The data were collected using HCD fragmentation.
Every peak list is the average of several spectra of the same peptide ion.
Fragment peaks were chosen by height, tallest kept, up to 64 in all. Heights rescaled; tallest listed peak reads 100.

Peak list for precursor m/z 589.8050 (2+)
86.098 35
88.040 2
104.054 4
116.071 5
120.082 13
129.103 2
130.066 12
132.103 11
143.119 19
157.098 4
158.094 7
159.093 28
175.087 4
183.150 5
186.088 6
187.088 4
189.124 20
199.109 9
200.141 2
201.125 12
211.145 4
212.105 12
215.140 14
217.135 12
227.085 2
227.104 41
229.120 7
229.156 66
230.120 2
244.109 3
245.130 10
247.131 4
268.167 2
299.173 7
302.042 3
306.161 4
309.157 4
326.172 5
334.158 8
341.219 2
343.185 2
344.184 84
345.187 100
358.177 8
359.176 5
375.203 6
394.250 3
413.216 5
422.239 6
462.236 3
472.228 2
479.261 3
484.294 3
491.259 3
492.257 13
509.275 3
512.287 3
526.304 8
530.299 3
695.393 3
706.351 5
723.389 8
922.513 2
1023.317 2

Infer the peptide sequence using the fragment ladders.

The precursor's neutral mass is 1177.595 Da, given m/z 589.8050 and charge 2+.

y ladder as read from the C-terminus, with water plus a proton (19.018) as the base:
y1 132.103: +113.085 = L/I
y2 189.124: +57.021 = G
y3 375.203: +186.079 = W
Intact peptide (MH+) less the final y ion: 803.40 = a gap, not read here

b-ion ladder, read starting at the N-terminus, from a single proton (1.007):
b2 186.088: +185.081 = a gap (could be A + N, or G + Q, in either order)
b3 299.173: +113.085 = L/I
b4 413.216: +114.043 = N
b5 526.304: +113.088 = L/I

b 526.304 plus y 375.203 differs from the neutral mass plus two protons by 278.10 = a gap (could be D + Y, or F + M, in either order)

Partial sequence: (185.081 Da)LNL(278.10 Da)WGL. Each L may be isoleucine.

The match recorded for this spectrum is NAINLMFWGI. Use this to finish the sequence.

185.081 Da is NA, whose residues add up to 185.080.
278.10 Da is MF, whose residues add up to 278.109.
The whole peptide comes to 1177.595 Da, against 1177.595 measured.

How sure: 0.99
What each peak is:
m/z 86.10: L/I immonium
m/z 104.05: M immonium
m/z 120.08: F immonium
m/z 132.10: y1
m/z 158.09: a2
m/z 159.09: W immonium
m/z 186.09: b2
m/z 189.12: y2
m/z 299.17: b3
m/z 341.22: INL internal
m/z 359.18: NLM internal
m/z 375.20: y3
m/z 413.22: b4
m/z 509.28: b5-NH3
m/z 526.30: b5